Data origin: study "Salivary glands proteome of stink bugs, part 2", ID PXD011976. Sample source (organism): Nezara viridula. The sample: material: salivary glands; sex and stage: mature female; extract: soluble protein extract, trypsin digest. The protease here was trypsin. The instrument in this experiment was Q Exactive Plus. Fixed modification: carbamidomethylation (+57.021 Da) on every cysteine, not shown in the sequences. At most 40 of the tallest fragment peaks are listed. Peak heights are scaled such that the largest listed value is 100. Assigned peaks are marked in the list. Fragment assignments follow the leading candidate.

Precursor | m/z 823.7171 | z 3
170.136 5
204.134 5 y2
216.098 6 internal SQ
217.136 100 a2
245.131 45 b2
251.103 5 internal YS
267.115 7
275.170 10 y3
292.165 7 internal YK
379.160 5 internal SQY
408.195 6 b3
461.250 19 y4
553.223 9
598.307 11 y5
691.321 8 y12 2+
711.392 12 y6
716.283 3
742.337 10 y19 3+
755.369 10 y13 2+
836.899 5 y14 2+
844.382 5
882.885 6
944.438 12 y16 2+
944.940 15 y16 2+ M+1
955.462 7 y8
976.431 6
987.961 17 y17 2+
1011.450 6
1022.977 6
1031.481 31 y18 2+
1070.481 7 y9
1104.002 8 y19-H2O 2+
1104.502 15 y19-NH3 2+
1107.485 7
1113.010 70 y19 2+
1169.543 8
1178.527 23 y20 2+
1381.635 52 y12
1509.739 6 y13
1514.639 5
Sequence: IMYSSSQYKPDVDEDLHWAGK (0.99)
Formula: C110H161N27O36S
Precursor error: -1.0 ppm
Cleavages seen: 15 of 20
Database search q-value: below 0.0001
Protein's organism: Nezara viridula
Measured neutral mass: 2468.129 Da
Stretches of unproven order: S6-Q7, P10-V12, E14-D15, G20-K21